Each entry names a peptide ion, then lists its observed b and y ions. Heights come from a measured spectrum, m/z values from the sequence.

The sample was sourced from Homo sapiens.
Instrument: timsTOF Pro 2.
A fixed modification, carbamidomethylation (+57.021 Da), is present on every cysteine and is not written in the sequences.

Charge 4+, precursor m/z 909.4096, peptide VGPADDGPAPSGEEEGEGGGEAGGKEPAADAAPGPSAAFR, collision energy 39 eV
324.677 93 "y6 2+"
401.714 92 "y8 2+"
437.233 62 "y9 2+"
440.214 43 "b5"
551.294 5 "y5"
555.241 61 "b6"
612.262 42 "b7"
648.346 49 "y6"
705.368 63 "y7"
780.352 58 "b9"
802.421 100 "y8"
835.418 77 "y18 2+"
873.458 60 "y9"
944.495 58 "y10"
1020.990 69 "y23 2+"
1021.458 39 "b12"
1168.991 44 "b26 2+"
1288.555 49 "b29 2+"
1417.105 68 "b32 2+"

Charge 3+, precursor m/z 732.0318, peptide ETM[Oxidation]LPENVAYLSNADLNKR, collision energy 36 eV
378.133 13 "b3"
491.217 49 "b4"
530.341 49 "y4"
632.836 46 "y11 2+"
716.405 31 "y6"
717.312 46 "b6"
830.448 37 "y7"
852.439 100 "y15 2+"
908.981 43 "y16 2+"
917.480 43 "y8"
1001.461 50 "b9"
1363.733 27 "y12"

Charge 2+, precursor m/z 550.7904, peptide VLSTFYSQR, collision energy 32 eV
390.210 91 "y3"
553.273 85 "y4"
700.341 98 "y5"
801.389 51 "y6"
888.421 100 "y7"
1001.505 70 "y8"

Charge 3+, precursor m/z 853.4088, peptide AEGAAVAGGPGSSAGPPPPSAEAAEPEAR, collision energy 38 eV
400.183 64 "b5"
472.251 78 "y4"
499.251 60 "b6"
570.288 84 "b7"
601.294 82 "y5"
612.796 83 "y12 2+"
661.323 72 "y13 2+"
672.331 69 "y6"
684.331 19 "b9"
709.849 78 "y14 2+"
743.368 66 "y7"
817.394 79 "y17 2+"
860.910 66 "y18 2+"
872.411 67 "y8"
925.437 47 "b12"
943.448 56 "y9"
994.969 100 "y22 2+"
1012.469 51 "b13"
1030.480 56 "y10"
1030.488 61 "y23 2+"
1083.506 51 "b14"
1127.533 49 "y11"
1140.528 70 "b15"
1224.585 76 "y12"
1237.581 6 "b16"
1321.638 54 "y13"

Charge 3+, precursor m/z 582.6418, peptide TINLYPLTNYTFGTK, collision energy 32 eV
329.182 100 "b3"
442.266 72 "b4"
452.250 80 "y4"
553.298 99 "y5"
571.298 76 "y10 2+"
605.329 42 "b5"
702.382 46 "b6"
709.372 69 "y12 2+"
716.361 75 "y6"
830.404 57 "y7"
931.452 58 "y8"
1141.589 89 "y10"

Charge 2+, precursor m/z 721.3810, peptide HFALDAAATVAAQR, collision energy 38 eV
374.215 100 "y3"
584.283 51 "b5"
716.405 53 "y7"
726.357 71 "b7"
858.479 16 "y9"
1139.584 61 "b12"
1157.627 58 "y12"

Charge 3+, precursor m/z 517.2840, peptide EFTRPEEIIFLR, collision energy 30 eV
277.118 41 "b2"
288.203 51 "y2"
435.271 44 "y3"
508.792 100 "y8 2+"
548.355 72 "y4"
586.843 66 "y9 2+"
637.367 62 "y10 2+"
661.440 53 "y5"
710.901 54 "y11 2+"
760.362 56 "b6"
790.482 11 "y6"
889.405 35 "b7"
919.525 100 "y7"
1016.578 38 "y8"

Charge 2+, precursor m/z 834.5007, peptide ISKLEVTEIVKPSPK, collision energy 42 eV
244.166 37 "y2"
428.250 38 "y4"
442.302 57 "b4"
571.345 18 "b5"
655.414 100 "y6"
670.413 35 "b6"
771.461 50 "b7"
897.540 50 "y8"
998.588 33 "y9"
1097.656 44 "y10"
1339.783 23 "y12"

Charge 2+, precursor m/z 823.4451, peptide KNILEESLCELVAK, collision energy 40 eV
243.145 60 "b2"
356.229 55 "b3"
430.302 91 "y4"
469.313 87 "b4"
598.356 81 "b5"
719.376 100 "y6"
727.398 41 "b6"
814.430 75 "b7"
919.492 72 "y8"
1048.534 55 "y9"
1177.577 65 "y10"
1216.588 43 "b10"
1290.661 50 "y11"
1329.672 12 "b11"

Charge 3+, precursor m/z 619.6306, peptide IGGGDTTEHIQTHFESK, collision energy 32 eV
363.187 88 "y3"
400.183 62 "b5"
434.693 86 "b9 2+"
495.256 82 "y8 2+"
510.256 81 "y4"
628.307 53 "y10 2+"
647.315 45 "y5"
678.831 34 "y11 2+"
729.355 76 "y12 2+"
786.868 87 "y13 2+"
815.379 54 "y14 2+"
843.890 100 "y15 2+"
868.380 82 "b9"
872.400 97 "y16 2+"
876.421 75 "y7"
981.464 76 "b10"
989.505 68 "y8"
1255.607 28 "y10"